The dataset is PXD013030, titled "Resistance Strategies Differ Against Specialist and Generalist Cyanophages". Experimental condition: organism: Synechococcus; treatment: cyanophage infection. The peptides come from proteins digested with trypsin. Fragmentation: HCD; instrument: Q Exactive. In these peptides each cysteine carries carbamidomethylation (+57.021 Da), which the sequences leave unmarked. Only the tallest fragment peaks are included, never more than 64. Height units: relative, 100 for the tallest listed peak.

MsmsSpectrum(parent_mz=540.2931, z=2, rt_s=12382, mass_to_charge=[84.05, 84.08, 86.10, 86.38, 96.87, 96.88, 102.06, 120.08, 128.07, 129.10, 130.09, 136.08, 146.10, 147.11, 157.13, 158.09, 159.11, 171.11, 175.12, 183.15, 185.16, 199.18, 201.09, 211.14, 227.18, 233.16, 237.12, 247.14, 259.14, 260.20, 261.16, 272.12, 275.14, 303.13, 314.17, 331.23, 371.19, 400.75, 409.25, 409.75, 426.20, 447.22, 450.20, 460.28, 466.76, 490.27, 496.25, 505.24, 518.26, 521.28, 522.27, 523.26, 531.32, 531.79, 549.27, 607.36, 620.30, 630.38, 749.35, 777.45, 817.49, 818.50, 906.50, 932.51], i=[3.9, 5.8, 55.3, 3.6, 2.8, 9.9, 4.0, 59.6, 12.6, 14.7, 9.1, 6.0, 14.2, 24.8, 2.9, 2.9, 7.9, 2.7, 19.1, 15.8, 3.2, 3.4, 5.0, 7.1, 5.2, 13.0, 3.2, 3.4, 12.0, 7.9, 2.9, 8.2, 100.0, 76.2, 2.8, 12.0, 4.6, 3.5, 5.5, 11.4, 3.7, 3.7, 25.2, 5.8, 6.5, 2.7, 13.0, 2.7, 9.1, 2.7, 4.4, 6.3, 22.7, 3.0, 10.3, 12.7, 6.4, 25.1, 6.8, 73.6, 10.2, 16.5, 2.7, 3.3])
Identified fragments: 84.05 -> E-H2O immonium, 84.08 -> K-NH3 immonium, 86.10 -> L/I immonium, 102.06 -> E immonium, 120.08 -> F immonium, 129.10 -> y1-H2O, 130.09 -> y1-NH3, 146.10 -> a1, 147.11 -> y1, 171.11 -> int. VA, 201.09 -> int. AE, 247.14 -> int. FV, 260.20 -> y2, 272.12 -> int. AEA, 275.14 -> a2, 303.13 -> b2, 314.17 -> int. EAI, 331.23 -> y3, 371.19 -> int. VAEA, 447.22 -> int. EFVA, 450.20 -> b3, 460.28 -> y4, 521.28 -> a4, 531.32 -> y5, 549.27 -> b4, 620.30 -> b5, 630.38 -> y6, 749.35 -> b6, 777.45 -> y7, 906.50 -> y8
Proposed sequence: (+26.02)-FEFVAEAIK (prob. 80%); something unlisted (prob. 20%)
Observed mass: 1078.572 Da